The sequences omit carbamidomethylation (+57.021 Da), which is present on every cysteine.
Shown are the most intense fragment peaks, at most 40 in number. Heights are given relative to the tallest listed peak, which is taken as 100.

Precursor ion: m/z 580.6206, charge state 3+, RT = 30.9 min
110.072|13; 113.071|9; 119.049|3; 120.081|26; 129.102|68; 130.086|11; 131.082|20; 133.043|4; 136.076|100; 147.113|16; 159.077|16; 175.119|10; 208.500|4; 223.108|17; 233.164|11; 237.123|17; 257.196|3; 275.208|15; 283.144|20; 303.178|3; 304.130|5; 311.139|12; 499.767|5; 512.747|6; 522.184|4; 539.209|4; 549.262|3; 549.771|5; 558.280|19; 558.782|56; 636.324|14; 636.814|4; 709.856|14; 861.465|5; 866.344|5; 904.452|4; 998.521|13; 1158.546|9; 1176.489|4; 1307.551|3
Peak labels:
110.07: imm(H)
120.08: imm(F)
129.10: y1-H2O+
130.09: y1-NH3+
131.08: a2+
133.04: imm(C(cam))
136.08: imm(Y)
147.11: y1+
159.08: b2+
257.20: y2-H2O+
275.21: y2+
283.14: int(YF-CO)
304.13: b3-H2O+
311.14: int(YF)
499.77: y8++
636.32: y10++
709.86: y11++
861.47: y7+
998.52: y8+
1158.55: y9+
Peptide candidates: {"ASYFICHDQETIKK": "99%"}
Mods: only the fixed ones; Molecular formula: C77H118N20O24S; Calculated mass: 1738.8349 Da; Error: +2.9 ppm; Backbone bonds with an ion: 8 of 13; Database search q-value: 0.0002; Protein match: Phosphopentomutase (PGM2, Q96G03); Organism: Homo sapiens; Neutral mass: 1738.840 Da

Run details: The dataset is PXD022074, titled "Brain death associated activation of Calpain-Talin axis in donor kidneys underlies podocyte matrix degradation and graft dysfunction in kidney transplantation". Species of origin: Homo sapiens. Sample conditions: run type: fraction series; material: kidney cortex biopsy, pooled; fraction: gel slice 11. Proteins were subjected to digestion with trypsin. Instrument for these spectra: Q Exactive HF.